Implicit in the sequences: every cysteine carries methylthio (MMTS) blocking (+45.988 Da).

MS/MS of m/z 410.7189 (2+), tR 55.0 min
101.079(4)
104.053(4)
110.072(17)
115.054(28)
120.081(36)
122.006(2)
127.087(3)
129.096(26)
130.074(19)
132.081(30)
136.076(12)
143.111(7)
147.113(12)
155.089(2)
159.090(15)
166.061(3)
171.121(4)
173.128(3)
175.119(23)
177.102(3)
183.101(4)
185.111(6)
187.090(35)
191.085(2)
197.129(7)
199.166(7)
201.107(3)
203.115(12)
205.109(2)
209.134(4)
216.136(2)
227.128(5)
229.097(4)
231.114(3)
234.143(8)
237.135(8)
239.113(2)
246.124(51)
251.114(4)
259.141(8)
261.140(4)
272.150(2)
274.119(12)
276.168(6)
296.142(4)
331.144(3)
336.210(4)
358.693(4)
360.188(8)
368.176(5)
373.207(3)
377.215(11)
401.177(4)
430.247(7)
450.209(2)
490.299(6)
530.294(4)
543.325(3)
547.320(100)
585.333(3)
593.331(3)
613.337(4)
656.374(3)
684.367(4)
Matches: {"SWGITTR": "98%"}
Elemental formula: C36H57N11O11 | Mass error: -0.8 ppm | Matched intensity: 40% | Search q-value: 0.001 | Neutral mass: 819.423 Da | Termini: one end was not made by the enzyme | Order not shown by the fragments: S1-W2
Assignments:
y1	175.119
y2	276.168
y3	377.215
y4	490.299
y5	547.320
b2	274.119
b3	331.144
y2-17	259.141
y3-17	360.188
y5-17	530.294
y6-17^2	358.693
a2	246.124
int GITT	373.207
W immonium	159.090

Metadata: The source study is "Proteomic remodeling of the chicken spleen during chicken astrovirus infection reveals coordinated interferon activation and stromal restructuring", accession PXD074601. Sample species: Gallus gallus. The peptides result from digestion with trypsin. Acquisition was done on Q Exactive.